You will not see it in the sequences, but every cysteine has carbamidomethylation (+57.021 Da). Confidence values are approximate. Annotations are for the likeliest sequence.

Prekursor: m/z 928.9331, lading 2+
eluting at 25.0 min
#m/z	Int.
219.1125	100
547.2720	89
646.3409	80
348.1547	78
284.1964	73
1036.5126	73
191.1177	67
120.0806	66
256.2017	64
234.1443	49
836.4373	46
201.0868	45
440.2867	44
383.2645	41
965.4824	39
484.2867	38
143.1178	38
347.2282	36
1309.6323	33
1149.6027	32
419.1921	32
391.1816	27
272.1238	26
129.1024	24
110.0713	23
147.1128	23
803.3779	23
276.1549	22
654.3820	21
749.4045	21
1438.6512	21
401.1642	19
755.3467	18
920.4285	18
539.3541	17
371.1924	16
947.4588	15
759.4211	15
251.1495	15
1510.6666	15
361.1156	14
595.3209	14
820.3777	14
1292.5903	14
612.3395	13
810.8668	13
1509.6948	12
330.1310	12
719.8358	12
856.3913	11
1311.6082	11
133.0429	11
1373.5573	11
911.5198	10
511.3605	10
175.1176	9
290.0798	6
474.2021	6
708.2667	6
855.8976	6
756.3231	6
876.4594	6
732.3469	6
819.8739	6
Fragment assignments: imm. H = 110.07, imm. F = 120.08, y1-H2O = 129.10, imm. C(cam) = 133.04, y1 = 147.11, a2 = 191.12, int. AE = 201.09, b2 = 219.11, y2 = 234.14, int. HL = 251.15, int. AEA = 272.12, int. EC = 290.08, int. EAE = 330.13, y3 = 347.23, b3 = 348.15, int. AEC = 361.12, int. AEAE = 401.16, b4 = 419.19, int. AECL = 474.20, y4 = 484.29, y5-NH3 = 595.32, y5 = 612.34, b6 = 708.27, y12++ = 719.84, y6 = 749.40, y13++ = 755.35, y14-H2O++ = 810.87, y14++ = 819.87, y7 = 836.44, parent-NH3++ = 920.43, y8-H2O = 947.46, y8 = 965.48, y9 = 1036.51, y10 = 1149.60, y11-NH3 = 1292.59, y11 = 1309.63, b12 = 1373.56, y12 = 1438.65, y13 = 1509.69
Match: FAEAECLAESHQHLSK [99%]
Modifications: only the fixed ones
Formula: C79H121N23O27S
Theoretical neutral mass: 1855.8523 Da
Precursor mass error: -0.3 ppm
Explained intensity: 62%
Cleavages seen: 14 of 15
Protein: Chromodomain-helicase-DNA-binding protein 3 (CHD3, Q12873)
Location: 1833-1848
Species: Homo sapiens
Precursor neutral mass: 1855.852 Da

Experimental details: Sample origin: Homo sapiens. The sample: run type: fraction series; strain: MHCC97H; material: cells; health: hepatocellular carcinoma; method: Q Exactive, data-dependent LC-MS/MS. Fragmented by HCD.